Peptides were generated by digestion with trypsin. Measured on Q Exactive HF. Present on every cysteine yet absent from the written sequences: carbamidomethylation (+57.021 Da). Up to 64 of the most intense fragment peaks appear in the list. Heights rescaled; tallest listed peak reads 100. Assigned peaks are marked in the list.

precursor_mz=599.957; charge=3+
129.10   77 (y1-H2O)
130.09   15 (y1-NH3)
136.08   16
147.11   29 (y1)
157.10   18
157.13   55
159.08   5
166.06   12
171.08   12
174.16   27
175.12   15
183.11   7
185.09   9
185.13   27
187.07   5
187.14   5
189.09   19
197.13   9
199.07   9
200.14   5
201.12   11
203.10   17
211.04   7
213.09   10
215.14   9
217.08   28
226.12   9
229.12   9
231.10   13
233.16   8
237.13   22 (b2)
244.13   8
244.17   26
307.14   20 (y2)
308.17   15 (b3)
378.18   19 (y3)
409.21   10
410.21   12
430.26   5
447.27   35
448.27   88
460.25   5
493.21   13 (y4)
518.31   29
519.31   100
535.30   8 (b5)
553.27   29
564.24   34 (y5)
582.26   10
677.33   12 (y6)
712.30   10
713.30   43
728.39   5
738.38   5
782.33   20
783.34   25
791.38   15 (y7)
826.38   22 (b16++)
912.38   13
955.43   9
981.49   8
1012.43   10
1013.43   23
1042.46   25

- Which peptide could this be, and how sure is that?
  #1 VHAINADGTQNIADACK, 0.99

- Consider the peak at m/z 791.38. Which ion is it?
  m/z: 791.38 | Ion: y7 | Description: the last 7 residues (NIADACK), charge 1+

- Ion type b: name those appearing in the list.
  b2, b3, b5 and b16.

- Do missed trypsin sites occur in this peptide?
  None present.

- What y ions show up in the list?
  y1, y2, y3, y4, y5, y6 and y7.